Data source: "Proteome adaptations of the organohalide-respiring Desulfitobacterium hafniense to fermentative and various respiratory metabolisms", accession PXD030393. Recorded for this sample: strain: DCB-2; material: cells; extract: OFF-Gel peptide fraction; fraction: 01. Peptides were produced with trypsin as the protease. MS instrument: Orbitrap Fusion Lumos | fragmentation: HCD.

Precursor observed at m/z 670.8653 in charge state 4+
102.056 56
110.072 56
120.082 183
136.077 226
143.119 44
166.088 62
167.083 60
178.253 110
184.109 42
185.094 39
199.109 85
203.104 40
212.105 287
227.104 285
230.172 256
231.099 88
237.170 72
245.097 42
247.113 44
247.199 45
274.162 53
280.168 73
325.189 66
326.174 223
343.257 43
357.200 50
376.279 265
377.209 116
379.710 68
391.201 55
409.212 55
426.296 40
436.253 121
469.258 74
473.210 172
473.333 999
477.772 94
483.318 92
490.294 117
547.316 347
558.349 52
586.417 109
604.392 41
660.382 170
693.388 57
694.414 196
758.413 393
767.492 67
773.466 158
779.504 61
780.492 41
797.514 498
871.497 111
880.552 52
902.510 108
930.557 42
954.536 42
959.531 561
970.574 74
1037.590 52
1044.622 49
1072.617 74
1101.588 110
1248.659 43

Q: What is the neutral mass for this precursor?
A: The neutral mass is 2679.432 Da, from (m/z − 1.00728) × 4.

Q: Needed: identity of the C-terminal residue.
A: Lysine, i.e. K.

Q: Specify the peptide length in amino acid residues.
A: 19 residues.

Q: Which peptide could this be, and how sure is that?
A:
1) [+229.1629]-M[+15.9949]LGPNITEFYPEVM[+15.9949]PNLPK[+229.1629] (prob. 99%)

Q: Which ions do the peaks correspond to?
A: 102.056 is imm. E, 120.082 is imm. F, 136.077 is imm. Y, 184.109 is internal PN-CO, 199.109 is internal PE-CO, 203.104 is internal TE-CO, 212.105 is internal PN, 227.104 is internal PE, 230.172 is tag ion, 231.099 is internal TE, 237.170 is y2++, 245.097 is internal M[+15.9949]P, 247.113 is internal VM[+15.9949], 325.189 is internal PNI, 326.174 is internal PEV, 376.279 is y1, 377.209 is b1, 426.296 is b2-CH4SO, 473.210 is internal PEVM[+15.9949], 473.333 is y2, 483.318 is b3-CH4SO, 490.294 is b2, 547.316 is b3, 586.417 is y3, 694.414 is b5-CH4SO, 758.413 is b5, 780.492 is y5-NH3, 797.514 is y5, 871.497 is b6, 880.552 is y6-CH4SO, 954.536 is b7-H2O, 1037.590 is b8-CH4SO, 1101.588 is b8, 1248.659 is b9

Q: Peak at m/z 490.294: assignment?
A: m/z 490.294 is identified as b2, representing the first 2 residues (ML), charge 1+.